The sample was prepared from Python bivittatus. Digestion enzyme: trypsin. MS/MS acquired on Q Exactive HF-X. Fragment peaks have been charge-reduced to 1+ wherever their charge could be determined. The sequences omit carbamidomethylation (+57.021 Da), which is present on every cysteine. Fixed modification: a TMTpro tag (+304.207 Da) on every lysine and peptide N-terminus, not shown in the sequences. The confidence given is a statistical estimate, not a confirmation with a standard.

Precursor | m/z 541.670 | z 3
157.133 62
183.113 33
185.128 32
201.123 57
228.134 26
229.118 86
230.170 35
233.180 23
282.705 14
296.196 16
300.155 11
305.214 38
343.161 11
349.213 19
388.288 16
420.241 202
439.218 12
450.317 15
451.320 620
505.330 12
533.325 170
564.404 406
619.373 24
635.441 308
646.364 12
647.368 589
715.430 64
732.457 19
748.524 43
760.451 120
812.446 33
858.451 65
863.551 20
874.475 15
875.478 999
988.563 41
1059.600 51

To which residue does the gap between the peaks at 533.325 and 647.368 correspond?
The gap comes to 114.043. The residue that fits is asparagine (N), residue mass 114.043.

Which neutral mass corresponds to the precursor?
1621.988 Da, the result of (m/z minus 1.00728) times 3.

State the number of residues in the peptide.
The peptide has 9 residues.

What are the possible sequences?
1. DLNLDIAIK (0.99)

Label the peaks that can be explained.
| m/z | ion |
|---|---|
| 157.133 | int IA-CO |
| 185.128 | int IA |
| 201.123 | int LD-CO |
| 228.134 | int LN |
| 229.118 | int LD |
| 282.705 | y2++ |
| 300.155 | int DIA |
| 305.214 | intact tag |
| 343.161 | int NLD |
| 420.241 | b1 |
| 451.320 | y1 |
| 505.330 | a2 |
| 533.325 | b2 |
| 564.404 | y2 |
| 619.373 | a3 |
| 635.441 | y3 |
| 647.368 | b3 |
| 732.457 | a4 |
| 748.524 | y4 |
| 760.451 | b4 |
| 858.451 | b5-NH3 |
| 863.551 | y5 |
| 875.478 | b5 |
| 988.563 | b6 |
| 1059.600 | b7 |

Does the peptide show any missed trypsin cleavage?
There are none.

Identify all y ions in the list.
y1, y2, y3, y4 and y5.